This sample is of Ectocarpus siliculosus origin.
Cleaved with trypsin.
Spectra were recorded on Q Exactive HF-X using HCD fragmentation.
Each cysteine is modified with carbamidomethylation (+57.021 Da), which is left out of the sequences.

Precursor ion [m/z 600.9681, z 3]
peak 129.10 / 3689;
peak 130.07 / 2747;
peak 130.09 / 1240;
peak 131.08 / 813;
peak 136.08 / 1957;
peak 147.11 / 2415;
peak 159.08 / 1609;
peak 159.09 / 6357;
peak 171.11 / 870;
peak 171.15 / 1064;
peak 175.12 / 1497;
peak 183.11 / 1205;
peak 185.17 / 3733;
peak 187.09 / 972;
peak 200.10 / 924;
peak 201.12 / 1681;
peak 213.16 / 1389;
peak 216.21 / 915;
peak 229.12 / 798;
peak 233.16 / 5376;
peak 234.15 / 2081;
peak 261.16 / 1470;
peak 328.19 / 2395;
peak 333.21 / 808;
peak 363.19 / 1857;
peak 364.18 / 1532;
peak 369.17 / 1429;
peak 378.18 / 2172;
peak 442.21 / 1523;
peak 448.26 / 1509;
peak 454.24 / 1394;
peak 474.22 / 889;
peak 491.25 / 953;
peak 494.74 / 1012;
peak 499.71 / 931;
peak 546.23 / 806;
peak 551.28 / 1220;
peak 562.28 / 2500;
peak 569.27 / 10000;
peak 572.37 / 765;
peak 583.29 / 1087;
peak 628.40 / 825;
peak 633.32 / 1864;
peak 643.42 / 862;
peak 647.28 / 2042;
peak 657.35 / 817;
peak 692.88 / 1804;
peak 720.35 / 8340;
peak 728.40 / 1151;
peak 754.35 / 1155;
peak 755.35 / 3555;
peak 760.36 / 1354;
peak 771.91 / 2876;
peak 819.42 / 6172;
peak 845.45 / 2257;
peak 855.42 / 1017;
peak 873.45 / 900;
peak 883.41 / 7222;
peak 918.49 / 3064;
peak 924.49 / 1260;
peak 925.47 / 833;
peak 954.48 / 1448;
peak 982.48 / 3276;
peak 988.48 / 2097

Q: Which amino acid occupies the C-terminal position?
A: Lysine [K].

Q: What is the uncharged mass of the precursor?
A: Mass (neutral) 1799.882 Da, computed as (m/z − 1.00728) × 3.

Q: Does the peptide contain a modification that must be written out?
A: No, none to report.

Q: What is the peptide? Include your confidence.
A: RAPEDWQVVSAAQSEK
Posterior probability: 99%

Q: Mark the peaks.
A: 147.11 y1, 363.19 y3, 491.25 y4, 562.28 y5, 633.32 y6, 720.35 y7, 819.42 y8, 918.49 y9, 454.24 b4, 569.27 b5, 755.35 b6, 378.18 b6^2, 883.41 b7, 442.21 b7^2, 982.48 b8, 129.10 y1-H2O, 130.09 y1-NH3, 474.22 y4-NH3, 369.17 b6-H2O^2, 954.48 a8, 131.08 internal-SA-CO, 159.08 internal-SA, 200.10 internal-AQ, 159.09 imm W
Another precursor seems to contribute: VLDLITHM(ox)DK, charge 2, m/z 600.82; its peaks: 213.16 b2, 328.19 b3, 546.23 y4, 647.28 y5, 873.45 y7, 988.48 y8